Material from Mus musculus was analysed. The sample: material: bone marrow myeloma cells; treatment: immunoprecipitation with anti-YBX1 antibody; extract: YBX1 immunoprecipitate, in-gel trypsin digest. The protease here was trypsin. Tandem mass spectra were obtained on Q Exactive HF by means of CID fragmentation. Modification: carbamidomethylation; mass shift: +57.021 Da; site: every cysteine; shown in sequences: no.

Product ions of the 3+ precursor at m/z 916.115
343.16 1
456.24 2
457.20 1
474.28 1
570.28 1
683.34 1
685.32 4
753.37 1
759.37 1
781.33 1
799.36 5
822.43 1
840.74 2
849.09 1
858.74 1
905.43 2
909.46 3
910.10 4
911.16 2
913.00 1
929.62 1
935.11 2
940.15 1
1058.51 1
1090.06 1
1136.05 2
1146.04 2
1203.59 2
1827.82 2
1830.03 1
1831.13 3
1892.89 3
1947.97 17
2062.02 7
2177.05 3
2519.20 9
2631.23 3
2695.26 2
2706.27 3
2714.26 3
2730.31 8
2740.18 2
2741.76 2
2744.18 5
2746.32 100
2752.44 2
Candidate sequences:
1. VQDINDNPPEFLHEIYHANVPER - fairly high, 90%
Modifications: none | Chemical formula: C122H180N34O39 | Intensity explained: 70% | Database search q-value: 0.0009 | Measured neutral mass: 2745.323 Da | Order not shown by the fragments: V1-Q2, P8-Y16, H17-R23
Peaks accounted for: 2746.32 parent | 1947.97 y16 | 2519.20 y21 | 2062.02 y17 | 799.36 b7 | 910.10 parent-H2O+++ | 685.32 b6 | 2177.05 y18 | 456.24 b4 | 1146.04 y19++ | 343.16 b3 | 822.43 y7 | 570.28 b5 | 1058.51 b18-NH3++